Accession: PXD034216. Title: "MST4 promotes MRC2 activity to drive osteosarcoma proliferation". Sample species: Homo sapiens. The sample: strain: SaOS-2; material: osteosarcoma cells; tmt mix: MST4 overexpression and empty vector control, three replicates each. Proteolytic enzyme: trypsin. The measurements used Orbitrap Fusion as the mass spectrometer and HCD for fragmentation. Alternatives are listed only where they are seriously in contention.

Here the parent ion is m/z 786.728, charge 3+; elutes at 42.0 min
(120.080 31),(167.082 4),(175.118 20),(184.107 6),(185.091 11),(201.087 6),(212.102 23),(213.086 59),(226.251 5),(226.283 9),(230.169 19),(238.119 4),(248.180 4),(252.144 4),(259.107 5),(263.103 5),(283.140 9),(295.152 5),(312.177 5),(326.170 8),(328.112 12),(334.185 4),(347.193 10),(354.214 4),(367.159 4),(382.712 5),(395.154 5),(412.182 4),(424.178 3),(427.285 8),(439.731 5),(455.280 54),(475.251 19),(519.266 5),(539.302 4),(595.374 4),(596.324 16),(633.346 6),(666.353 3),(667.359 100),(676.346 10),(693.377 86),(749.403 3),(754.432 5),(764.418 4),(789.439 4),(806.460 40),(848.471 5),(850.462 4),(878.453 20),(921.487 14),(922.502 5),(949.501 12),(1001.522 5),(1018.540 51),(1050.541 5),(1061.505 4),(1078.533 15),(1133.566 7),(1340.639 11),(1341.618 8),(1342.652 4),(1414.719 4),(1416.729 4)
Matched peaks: {"y1+": 175.118, "y2+": 312.177, "y5+": 539.302, "y6+": 596.324, "y7+": 693.377, "y7++": 347.193, "y8+": 806.460, "y9+": 921.487, "y10+": 1018.540, "y11+": 1133.566, "b2+": 455.280, "b4+": 667.359, "b5+": 764.418, "b6+": 878.453, "b8+": 1078.533, "b10+": 1340.639, "y2-NH3+": 295.152, "y7-NH3+": 676.346, "y8-NH3+": 789.439, "y10-NH3+": 1001.522, "b8-NH3+": 1061.505, "a2+": 427.285, "a6+": 850.462, "a8+": 1050.541, "int(PN-CO)": 184.107, "int(PD-CO)": 185.091, "int(AE)": 201.087, "int(PN)": 212.102, "int(PD)": 213.086, "int(FD)": 263.103, "int(PNA)": 283.140, "int(PDL)": 326.170, "int(DPD)": 328.112, "int(PNAE)": 412.182, "int(PDPN)": 424.178, "int(PGGGLH)": 519.266, "F immonium": 120.080, "tag ion": 230.169}
Peptide candidates: {"[+229.1629]-PQPDPNAEFDPDLPGGGLHR": "very high"}
Mods: a TMT 6/10/11-plex tag on the N-terminus
Formula: C101[13C]4H157N28[15N]O33
Theoretical neutral mass: 2357.1603 Da
Intensity explained: 83%
Bond coverage: 14 of 19
Measured neutral mass: 2357.162 Da